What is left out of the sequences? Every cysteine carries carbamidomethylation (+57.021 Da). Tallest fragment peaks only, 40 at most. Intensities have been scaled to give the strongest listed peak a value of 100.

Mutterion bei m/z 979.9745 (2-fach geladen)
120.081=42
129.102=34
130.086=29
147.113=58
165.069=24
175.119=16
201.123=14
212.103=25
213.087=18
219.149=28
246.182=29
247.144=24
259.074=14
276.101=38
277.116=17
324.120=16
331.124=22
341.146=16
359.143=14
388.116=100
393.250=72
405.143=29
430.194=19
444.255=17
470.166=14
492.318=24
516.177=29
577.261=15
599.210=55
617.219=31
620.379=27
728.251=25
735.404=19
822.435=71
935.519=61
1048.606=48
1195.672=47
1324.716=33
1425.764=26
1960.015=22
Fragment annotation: imm. F at 120.08, y(1)-H2O at 129.10, y(1)-NH3 at 130.09, y(1) at 147.11, internal LS at 201.12, internal VF-CO at 219.15, y(2) at 246.18, internal VF at 247.14, internal M(+15.99)Q at 276.10, internal EF at 277.12, internal SDQ at 331.12, b(3)-H2O at 388.12, y(3) at 393.25, internal EM(+15.99)Q at 405.14, internal SDQV at 430.19, y(4) at 492.32, b(4)-H2O at 516.18, b(5)-H2O at 617.22, y(5) at 620.38, y(6) at 735.40, y(7) at 822.44, y(8) at 935.52, y(9) at 1048.61, y(10) at 1195.67, y(11) at 1324.72, y(12) at 1425.76
Leading candidate: EEM(+15.99)QTEFLLSDQVFVK (firm)
Modified residues: oxidation on M3 | Molecular formula: C87H135N19O30S | Calculated mass: 1957.9343 Da | Precursor error: +0.1 ppm | Cleavages seen: 12 of 15 | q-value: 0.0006 | Species: Spodoptera frugiperda | Order not shown by the fragments: E1-Q4

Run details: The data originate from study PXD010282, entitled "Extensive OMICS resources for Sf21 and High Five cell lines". Species in the dataset: Spodoptera frugiperda and Trichoplusia ni. Recorded for this sample: strain: Sf21; material: cells; extract: tryptic peptides, high pH reversed-phase prefractionated; method: MaxQuant Andromeda peak list, HCD FTMS. The proteins were cleaved with trypsin. Fragments with a clear isotope pattern were recalculated as singly charged ions.